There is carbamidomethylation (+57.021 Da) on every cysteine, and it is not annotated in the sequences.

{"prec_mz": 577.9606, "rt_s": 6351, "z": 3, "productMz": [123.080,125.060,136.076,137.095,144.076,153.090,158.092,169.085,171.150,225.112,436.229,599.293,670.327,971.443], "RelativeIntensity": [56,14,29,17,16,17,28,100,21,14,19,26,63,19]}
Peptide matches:
1. VVNATYLTEAAYFGGR: very likely
Modified residues: none
Elemental formula: C79H118N20O24
Share of listed intensity explained: 47%
Bond coverage: 4 of 15
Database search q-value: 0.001
Protein match: Splicing factor U2af large subunit (CHLRE_09g391949v5, A0A2K3DE86)
Protein positions: 518-533
Measured neutral mass: 1730.860 Da
Stretches of unproven order: V1-L7, T8-A10, F13-R16
Fragment matches:
- 136.076: Imm-Y
- 158.092: y1-NH3+
- 171.150: a2+
- 436.229: y4+
- 599.293: y5+
- 670.327: y6+
- 971.443: y9+

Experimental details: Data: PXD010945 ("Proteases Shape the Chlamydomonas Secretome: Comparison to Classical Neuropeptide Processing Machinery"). Taxon: Chlamydomonas reinhardtii. Recorded for this sample: material: soluble secretome of mating gametes; extract: SDS-PAGE gel slice, tryptic digest. Enzyme used for proteolysis: trypsin. MS instrument: Orbitrap Fusion.